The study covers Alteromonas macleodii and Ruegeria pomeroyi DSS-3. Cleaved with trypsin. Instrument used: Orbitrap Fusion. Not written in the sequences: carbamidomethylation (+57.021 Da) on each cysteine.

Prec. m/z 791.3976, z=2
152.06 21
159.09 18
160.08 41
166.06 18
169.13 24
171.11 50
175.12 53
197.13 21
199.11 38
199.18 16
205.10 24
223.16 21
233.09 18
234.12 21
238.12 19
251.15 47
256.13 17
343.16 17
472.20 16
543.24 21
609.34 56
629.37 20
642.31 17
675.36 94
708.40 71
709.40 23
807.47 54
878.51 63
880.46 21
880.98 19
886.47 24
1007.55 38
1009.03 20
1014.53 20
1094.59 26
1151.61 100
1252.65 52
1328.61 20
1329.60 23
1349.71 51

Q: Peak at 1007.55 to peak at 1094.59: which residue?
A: Delta = 87.04; match: serine (S) (residue mass 87.03).

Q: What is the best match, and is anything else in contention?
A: MTPTGSEAVVSVFTR
Reliability: almost certain, 99%

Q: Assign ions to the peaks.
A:
  171.11 internal-AV
  175.12 y1
  199.11 internal-TP
  205.10 a2
  233.09 b2
  238.12 internal-PTG-H2O
  256.13 internal-PTG
  343.16 internal-PTGS
  472.20 internal-PTGSE
  543.24 internal-PTGSEA
  609.34 y5
  675.36 y13^2
  708.40 y6
  807.47 y7
  878.51 y8
  1007.55 y9
  1094.59 y10
  1151.61 y11
  1252.65 y12
  1349.71 y13

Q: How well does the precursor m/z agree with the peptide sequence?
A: -3.9 ppm, based on a calculated m/z of 791.4007.

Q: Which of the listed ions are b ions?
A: b2.